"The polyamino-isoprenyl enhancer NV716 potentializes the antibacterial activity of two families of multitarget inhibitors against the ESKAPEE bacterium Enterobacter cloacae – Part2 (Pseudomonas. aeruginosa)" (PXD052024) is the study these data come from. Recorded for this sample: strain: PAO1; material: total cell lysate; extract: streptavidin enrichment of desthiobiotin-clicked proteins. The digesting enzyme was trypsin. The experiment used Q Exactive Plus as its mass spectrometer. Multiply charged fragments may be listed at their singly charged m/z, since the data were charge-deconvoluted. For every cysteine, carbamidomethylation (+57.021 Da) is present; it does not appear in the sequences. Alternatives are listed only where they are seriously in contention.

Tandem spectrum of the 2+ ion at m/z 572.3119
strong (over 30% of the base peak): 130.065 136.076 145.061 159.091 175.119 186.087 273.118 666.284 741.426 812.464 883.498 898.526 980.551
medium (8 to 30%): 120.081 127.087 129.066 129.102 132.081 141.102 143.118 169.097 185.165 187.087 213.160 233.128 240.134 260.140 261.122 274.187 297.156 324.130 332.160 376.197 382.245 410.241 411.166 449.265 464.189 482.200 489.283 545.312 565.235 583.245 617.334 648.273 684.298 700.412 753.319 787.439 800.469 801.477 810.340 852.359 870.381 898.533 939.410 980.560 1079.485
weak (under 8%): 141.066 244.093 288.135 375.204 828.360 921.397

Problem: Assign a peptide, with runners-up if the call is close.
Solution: YPAAGLPAEVR
Confidence: 99%

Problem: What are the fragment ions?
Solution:
m/z 136.076: immonium Y
m/z 175.119: y(1)
m/z 233.128: a(2)
m/z 240.134: internal-PAA
m/z 261.122: b(2)
m/z 274.187: y(2)
m/z 297.156: internal-PAAG
m/z 332.160: b(3)
m/z 410.241: internal-PAAGL
m/z 741.426: y(7)
m/z 812.464: y(8)
m/z 883.498: y(9)
m/z 980.551: y(10)